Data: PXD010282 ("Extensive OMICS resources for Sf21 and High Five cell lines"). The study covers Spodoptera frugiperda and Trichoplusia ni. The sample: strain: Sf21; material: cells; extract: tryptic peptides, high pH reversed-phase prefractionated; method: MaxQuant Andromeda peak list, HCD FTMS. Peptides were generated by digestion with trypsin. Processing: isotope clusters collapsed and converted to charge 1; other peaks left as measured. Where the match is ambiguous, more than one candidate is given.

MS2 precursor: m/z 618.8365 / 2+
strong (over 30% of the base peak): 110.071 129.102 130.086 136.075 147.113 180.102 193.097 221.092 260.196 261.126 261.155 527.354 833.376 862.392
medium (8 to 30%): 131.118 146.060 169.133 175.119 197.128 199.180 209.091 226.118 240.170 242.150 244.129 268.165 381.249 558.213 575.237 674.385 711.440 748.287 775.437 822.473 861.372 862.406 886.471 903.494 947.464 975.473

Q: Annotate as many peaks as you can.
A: y1-H2O = 129.10; y1-NH3 = 130.09; immonium Y = 136.08; y1 = 147.11; a2 = 193.10; b2 = 221.09; y2 = 260.20; int PGI = 268.17; int PGIL = 381.25; y5 = 527.35; y6 = 674.39; y7-CH4SO = 711.44; y7 = 775.44; y8-NH3 = 886.47; y8 = 903.49

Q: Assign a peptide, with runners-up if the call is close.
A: {"GYIQTM[Oxidation]PGILK": 0.99}

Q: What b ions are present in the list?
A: b2.

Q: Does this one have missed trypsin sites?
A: No missed sites.

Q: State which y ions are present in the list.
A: y1, y2, y5, y6, y7 and y8.

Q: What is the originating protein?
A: SFRICE_012568 (LOC118273035, A0A2H1WNT9, Spodoptera frugiperda), residues 22 to 32.